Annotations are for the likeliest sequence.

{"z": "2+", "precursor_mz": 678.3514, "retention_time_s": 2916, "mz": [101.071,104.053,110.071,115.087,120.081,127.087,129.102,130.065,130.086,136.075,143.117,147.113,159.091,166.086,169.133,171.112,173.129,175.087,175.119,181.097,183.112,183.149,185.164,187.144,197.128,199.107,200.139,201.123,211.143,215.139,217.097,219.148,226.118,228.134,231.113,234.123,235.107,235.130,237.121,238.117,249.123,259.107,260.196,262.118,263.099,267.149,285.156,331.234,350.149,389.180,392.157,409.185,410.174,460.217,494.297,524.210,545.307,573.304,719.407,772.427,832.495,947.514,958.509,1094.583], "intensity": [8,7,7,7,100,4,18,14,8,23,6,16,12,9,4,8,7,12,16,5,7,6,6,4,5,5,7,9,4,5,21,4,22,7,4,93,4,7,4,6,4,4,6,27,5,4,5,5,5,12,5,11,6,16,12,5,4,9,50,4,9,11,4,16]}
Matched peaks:
m/z 147.113: y1 +K
m/z 260.196: y2 +L
m/z 331.234: y3 +A
m/z 494.297: y4 +Y
m/z 719.407: y6 +PQ
m/z 832.495: y7 +I
m/z 947.514: y8 +D
m/z 1094.583: y9 +F
m/z 262.118: b2 +NF
m/z 409.185: b3 +F
m/z 524.210: b4 +D
m/z 129.102: y1-H2O
m/z 130.086: y1-NH3
m/z 392.157: b3-NH3
m/z 234.123: a2
m/z 183.149: internal IP-CO
m/z 211.143: internal IP
m/z 226.118: internal PQ
m/z 235.107: internal YA
m/z 389.180: internal PQY
m/z 460.217: internal PQYA
m/z 573.304: internal PQYAL
m/z 101.071: Imm-Q
m/z 120.081: Imm-F
m/z 136.075: Imm-Y
Call: NFFDIPQYALK, very high, 99%
Modifications: none; Monoisotopic mass: 1354.6921 Da; Matched intensity: 65%; Bond coverage: 8 of 10; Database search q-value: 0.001; Residues whose order the peaks leave open: N1-F2, P6-Q7

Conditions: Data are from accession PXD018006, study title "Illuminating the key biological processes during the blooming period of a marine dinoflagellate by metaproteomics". Derived from Prorocentrum donghaiense. Trypsin digestion, Strata-X C18 desalting, high-pH reversed-phase fractionation into 10 fractions, each analysed twice by nano-LC-MS/MS on a Q Exactive HF, data-dependent top-30 acquisition, label-free. The sample: material: cells (field phytoplankton); setting: coastal sea, dinoflagellate bloom area; extract: tryptic peptides, high-pH reversed-phase fraction. Cleaved with trypsin. The instrument was Q Exactive HF, and the fragmentation method was HCD.